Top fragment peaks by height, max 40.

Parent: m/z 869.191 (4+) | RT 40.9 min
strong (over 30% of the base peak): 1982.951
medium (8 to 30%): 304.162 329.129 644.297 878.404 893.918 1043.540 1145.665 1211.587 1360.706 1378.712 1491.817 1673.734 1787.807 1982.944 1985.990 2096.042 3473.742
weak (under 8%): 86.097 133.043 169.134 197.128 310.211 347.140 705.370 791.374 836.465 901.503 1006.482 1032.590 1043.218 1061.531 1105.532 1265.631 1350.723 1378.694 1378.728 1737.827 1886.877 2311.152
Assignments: 86.097: Imm-L/I | 133.043: Imm-C(cam) | 169.134: internal PV-CO | 197.128: internal PV | 304.162: y2 | 310.211: internal PVI | 329.129: b3-H2O | 347.140: b3 | 644.297: y5 | 791.374: y6 | 878.404: y7 | 893.918: y15++ | 1043.218: y29+++ | 1043.540: y29+++ isotope | 1211.587: y10 | 1265.631: b13 | 1350.723: a14 | 1360.706: b14-H2O | 1378.712: b14 | 1491.817: b15 | 1673.734: y14 | 1982.944: y17 | 2096.042: y18 | 3473.742: parent
Plausible peptides:
* VSC[+57.0215]PVIGGHSGITILPVISQC[+57.0215]SPHVSFPQDER, 90%
Modified residues: carbamidomethylation on C3 and carbamidomethylation on C21 | Elemental formula: C151H241N43O47S2 | Matched intensity: 59% | Bond coverage: 11 of 31 | From protein: Malate dehydrogenase (MDH2, A0A922LI71) | Protein's organism: Schistosoma haematobium | Observed mass: 3472.735 Da | Order not fixed by the main ion series: V1-C3, P4-T13, P16-V17, S19-S22, P23-V25, P28-D30, E31-R32

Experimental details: organism=Schistosoma haematobium. Sample details: run type: fraction series; strain: Egyptian strain; extract: OFFGEL fraction, trypsin digest; fraction: 13. Proteolytic enzyme: trypsin. Instrument used: TripleTOF 5600.